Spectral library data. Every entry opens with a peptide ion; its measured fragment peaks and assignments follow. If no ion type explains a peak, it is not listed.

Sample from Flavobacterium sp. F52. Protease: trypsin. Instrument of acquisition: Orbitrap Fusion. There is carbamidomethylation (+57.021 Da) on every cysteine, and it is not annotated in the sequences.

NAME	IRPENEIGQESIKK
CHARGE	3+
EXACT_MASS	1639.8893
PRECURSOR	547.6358
275.21, 45 = y2;
315.13, 51 = internal-GQE;
358.20, 75 = y6-NH3(2+);
370.19, 155 = b6(2+);
402.16, 40 = internal-GQES;
451.77, 96 = y8(2+);
475.32, 60 = y4;
496.29, 178 = b4;
541.63, 95 = parent-H2O(3+);
604.36, 188 = y5;
610.33, 377 = b5;
686.36, 61 = y12(2+);
711.38, 82 = a6;
732.42, 51 = y6;
739.37, 930 = b6;
772.42, 47 = y7-NH3;
789.44, 999 = y7;
852.45, 58 = b7;
902.54, 49 = y8
Probability correct: 0.99

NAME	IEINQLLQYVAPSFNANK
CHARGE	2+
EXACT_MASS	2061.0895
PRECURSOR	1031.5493
356.19, 47 = internal-INQ;
446.24, 52 = y4;
470.26, 82 = b4;
580.31, 50 = b5-H2O;
593.30, 29 = y5;
598.31, 210 = b5;
680.34, 84 = y6;
694.37, 105 = b6-NH3;
711.40, 473 = b6;
777.39, 999 = y7;
796.50, 30 = a7;
807.47, 43 = b7-NH3;
824.48, 154 = b7;
848.42, 837 = y8;
910.49, 31 = y16(2+);
935.52, 27 = b8-NH3;
947.49, 165 = y9;
952.54, 277 = b8;
1023.03, 54 = parent-NH3(2+);
1110.57, 155 = y10;
1115.61, 44 = b9;
1214.67, 35 = b10;
1238.62, 81 = y11
Probability correct: 0.99

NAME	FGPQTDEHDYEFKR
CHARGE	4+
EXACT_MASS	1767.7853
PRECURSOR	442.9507
303.21, 126 = y2;
384.19, 88 = internal-GPQT;
391.93, 280 = y12(4+);
392.18, 153 = y12(4+)+i;
430.20, 116 = b4;
450.28, 166 = y3;
497.74, 266 = y7(2+);
514.21, 160 = b9(2+);
522.24, 627 = y12(3+);
541.25, 97 = y13(3+);
561.30, 90 = y4-H2O;
562.26, 332 = y8(2+);
610.76, 85 = y9-H2O(2+);
619.77, 300 = y9(2+);
670.30, 743 = y10(2+);
725.31, 274 = y11-H2O(2+);
725.81, 999 = y11-NH3(2+);
734.33, 398 = y11(2+);
742.38, 211 = y5;
857.41, 349 = y6;
994.47, 125 = y7
Probability correct: 0.99

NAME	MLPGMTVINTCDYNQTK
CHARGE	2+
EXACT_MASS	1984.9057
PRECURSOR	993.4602
217.14, 10 = a2;
245.13, 21 = b2;
248.16, 18 = y2;
286.12, 16 = internal-PGM;
376.22, 13 = y3;
387.17, 13 = internal-PGMT;
399.20, 14 = b4;
486.24, 39 = internal-PGMTV;
490.26, 14 = y4;
530.25, 35 = b5;
599.32, 16 = internal-PGMTVI;
631.29, 31 = b6;
653.32, 13 = y5;
712.35, 13 = b7-H2O;
730.36, 44 = b7;
768.35, 30 = y6;
794.37, 27 = y13(2+);
843.45, 16 = b8;
862.39, 20 = y15-H2O(2+);
862.89, 38 = y15-NH3(2+);
863.38, 53 = y15-NH3(2+)+i;
871.40, 838 = y15(2+);
871.90, 999 = y15(2+)+i;
928.38, 26 = y7;
984.45, 53 = parent-H2O(2+);
984.94, 54 = parent-NH3(2+);
1029.43, 33 = y8;
1143.47, 43 = y9;
1256.55, 55 = y10
Probability correct: 0.99

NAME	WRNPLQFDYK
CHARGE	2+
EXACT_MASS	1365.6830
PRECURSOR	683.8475
310.17, 943 = y2;
343.19, 88 = b2;
389.71, 168 = b6-NH3(2+);
398.22, 183 = b6(2+);
425.20, 293 = y3;
457.23, 214 = b3;
520.75, 91 = b8-NH3(2+);
529.26, 201 = b8(2+);
572.27, 268 = y4;
601.29, 142 = internal-PLQFD;
639.37, 203 = a5;
667.36, 462 = b5;
674.84, 171 = parent-H2O(2+);
675.33, 594 = parent-NH3(2+);
795.43, 529 = b6;
1057.52, 999 = b8;
1220.58, 144 = b9
Probability correct: 0.99